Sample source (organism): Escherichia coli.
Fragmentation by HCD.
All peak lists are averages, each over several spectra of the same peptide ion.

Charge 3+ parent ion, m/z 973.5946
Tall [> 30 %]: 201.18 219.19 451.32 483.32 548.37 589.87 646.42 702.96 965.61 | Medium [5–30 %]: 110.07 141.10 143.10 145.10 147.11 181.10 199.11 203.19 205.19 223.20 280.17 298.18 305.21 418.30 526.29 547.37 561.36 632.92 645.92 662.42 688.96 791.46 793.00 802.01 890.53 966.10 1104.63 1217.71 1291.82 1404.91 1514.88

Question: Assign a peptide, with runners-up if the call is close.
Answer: (itraq8)-LK(itraq8)DGVGLLPTVLDVVENPK(itraq8)
Conf.: 0.99

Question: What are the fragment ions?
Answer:
548.37  y2
646.42  b7(2+)
702.96  b8(2+)
589.87  b6(2+)
451.32  y1
483.32  b3(2+)
1404.91  b8
305.21  cleaved tag
526.29  int(PTVLD)
791.46  y4
662.42  y3
890.53  y5
561.36  b5(2+)
1291.82  b7
181.10  int(PT-H2O)
418.30  b1
199.11  int(PT)
793.00  b10-H2O(2+)
280.17  int(PTV-H2O)
298.18  int(PTV)
1104.63  y7
1514.88  y11
802.01  b10(2+)
1217.71  y8

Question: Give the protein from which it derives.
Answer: D-methionine-binding lipoprotein MetQ (metQ, P28635), residues 157 to 175.

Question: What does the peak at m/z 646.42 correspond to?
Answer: m/z: 646.42 | Ion: b7(2+) | Description: the first 7 residues (LKDGVGL), charge 2+